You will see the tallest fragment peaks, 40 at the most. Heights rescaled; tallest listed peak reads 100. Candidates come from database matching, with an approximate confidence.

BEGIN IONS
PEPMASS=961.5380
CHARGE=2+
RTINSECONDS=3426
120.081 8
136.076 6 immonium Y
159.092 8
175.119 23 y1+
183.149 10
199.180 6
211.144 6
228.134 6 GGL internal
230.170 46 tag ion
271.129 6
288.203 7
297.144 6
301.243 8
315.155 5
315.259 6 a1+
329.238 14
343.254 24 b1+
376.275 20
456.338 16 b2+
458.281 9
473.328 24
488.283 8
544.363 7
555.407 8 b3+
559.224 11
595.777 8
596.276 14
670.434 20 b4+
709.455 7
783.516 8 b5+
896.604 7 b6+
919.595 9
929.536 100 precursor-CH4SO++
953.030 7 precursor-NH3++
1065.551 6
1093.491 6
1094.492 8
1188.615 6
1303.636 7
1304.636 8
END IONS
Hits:
1. [TMT6plex]-LIVDLIYEGGLANM[Oxidation]R (prob. 0.99)
PTMs: a TMT 6/10/11-plex tag on the N-terminus and oxidation on M14
Calculated monoisotopic mass: 1921.0546 Da
Precursor mass error: +3.6 ppm
Explained intensity: 54%
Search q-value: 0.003
Order taken from the database: Y7-M14

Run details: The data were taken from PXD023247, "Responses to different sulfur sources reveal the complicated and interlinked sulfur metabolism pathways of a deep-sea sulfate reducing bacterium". The biological source of the sample is Oceanidesulfovibrio marinus. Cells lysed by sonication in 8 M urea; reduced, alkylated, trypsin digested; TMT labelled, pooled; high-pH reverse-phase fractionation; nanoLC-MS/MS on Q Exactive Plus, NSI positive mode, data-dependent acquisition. Sample details: run type: fraction series; strain: CS1; material: cells. The proteins had been digested by trypsin. Fragmentation: HCD; instrument: Q Exactive Plus.